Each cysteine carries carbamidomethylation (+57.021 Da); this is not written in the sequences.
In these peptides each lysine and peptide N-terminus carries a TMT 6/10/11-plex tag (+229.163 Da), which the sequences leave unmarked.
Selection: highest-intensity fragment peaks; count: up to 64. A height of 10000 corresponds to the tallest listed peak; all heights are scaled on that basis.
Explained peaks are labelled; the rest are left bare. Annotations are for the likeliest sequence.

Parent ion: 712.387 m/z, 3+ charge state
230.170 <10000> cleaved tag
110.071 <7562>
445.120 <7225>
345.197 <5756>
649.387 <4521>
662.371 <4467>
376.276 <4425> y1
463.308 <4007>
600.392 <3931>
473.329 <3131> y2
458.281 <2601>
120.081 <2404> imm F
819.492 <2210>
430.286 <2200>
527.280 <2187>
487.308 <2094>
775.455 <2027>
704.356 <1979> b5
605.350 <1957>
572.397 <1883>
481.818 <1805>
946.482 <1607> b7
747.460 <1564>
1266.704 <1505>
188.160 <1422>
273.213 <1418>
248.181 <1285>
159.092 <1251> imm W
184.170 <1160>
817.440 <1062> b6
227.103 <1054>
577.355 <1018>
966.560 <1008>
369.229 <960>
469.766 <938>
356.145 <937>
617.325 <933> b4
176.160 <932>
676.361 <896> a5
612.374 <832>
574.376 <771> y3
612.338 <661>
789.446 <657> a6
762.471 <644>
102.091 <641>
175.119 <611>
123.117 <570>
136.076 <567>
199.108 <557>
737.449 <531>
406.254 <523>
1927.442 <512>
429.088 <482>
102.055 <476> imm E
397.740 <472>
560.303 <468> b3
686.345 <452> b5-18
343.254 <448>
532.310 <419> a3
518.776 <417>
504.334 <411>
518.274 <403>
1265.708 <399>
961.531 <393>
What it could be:
  SGWGSIEPEEFLTPK, confident
Modified residues: only the fixed ones; Theoretical neutral mass: 2134.1352 Da; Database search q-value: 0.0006; From protein: Prostate-specific antigen (KLK3, P07288); Residues: 155-169; Taxon: Homo sapiens; Peptide ends: one end was not made by the enzyme

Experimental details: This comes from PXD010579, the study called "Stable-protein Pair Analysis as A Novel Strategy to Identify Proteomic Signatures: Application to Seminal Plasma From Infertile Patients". Organism of origin: Homo sapiens. Cell-free seminal plasma; reduction with TCEP, alkylation with IAA, acetone precipitation, trypsin digestion; TMT 10-plex labelling, C18 clean-up; nano-LC C18 320 min gradient on LTQ-Orbitrap Velos, positive mode, top-50 HCD MS2. Experimental condition: material: seminal plasma. Proteolysis: trypsin. Instrument: LTQ Orbitrap Velos (fragmentation by HCD).